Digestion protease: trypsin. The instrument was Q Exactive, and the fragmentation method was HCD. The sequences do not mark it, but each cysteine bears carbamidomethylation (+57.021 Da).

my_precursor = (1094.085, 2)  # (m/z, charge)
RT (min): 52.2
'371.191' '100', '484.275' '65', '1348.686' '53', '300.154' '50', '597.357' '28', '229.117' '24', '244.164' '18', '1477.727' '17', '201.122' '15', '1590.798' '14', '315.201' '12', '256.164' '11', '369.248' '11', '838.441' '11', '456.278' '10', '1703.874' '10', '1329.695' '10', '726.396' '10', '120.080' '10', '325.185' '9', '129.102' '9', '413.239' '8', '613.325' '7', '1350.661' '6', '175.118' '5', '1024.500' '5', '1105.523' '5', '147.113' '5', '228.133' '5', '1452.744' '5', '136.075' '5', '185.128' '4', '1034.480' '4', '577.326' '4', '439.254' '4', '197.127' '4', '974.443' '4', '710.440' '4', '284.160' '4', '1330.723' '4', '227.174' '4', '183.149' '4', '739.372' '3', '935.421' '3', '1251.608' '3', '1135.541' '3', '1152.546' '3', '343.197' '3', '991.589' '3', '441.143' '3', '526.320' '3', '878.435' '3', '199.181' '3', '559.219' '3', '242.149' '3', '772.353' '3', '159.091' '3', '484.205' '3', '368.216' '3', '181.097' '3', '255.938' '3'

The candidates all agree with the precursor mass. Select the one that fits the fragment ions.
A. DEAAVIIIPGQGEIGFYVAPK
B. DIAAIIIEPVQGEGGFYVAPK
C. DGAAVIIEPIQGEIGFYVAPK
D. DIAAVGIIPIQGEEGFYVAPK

Chosen: B (DIAAIIIEPVQGEGGFYVAPK). b and y ions that find a matching peak: 4 for A, 18 for B, 4 for C and 7 for D.

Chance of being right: 99%
Assigned peaks: 120.080 Imm-F; 129.102 y(1)-H2O; 136.075 Imm-Y; 147.113 y(1); 185.128 internal IA; 197.127 internal PV; 199.181 internal II-CO; 201.122 a(2); 227.174 internal II; 228.133 internal VQ; 229.117 b(2); 244.164 y(2); 256.164 internal IAA; 300.154 b(3); 315.201 y(3); 325.185 internal PVQ; 343.197 a(4); 369.248 internal IAAI; 371.191 b(4); 439.254 internal IEPV; 456.278 a(5); 484.275 b(5); 577.326 y(5); 597.357 b(6); 710.440 b(7); 739.372 y(14)^2; 838.441 y(8); 1024.500 y(10); 1135.541 y(11)-NH3; 1152.546 y(11); 1348.686 y(13); 1477.727 y(14); 1590.798 y(15); 1703.874 y(16)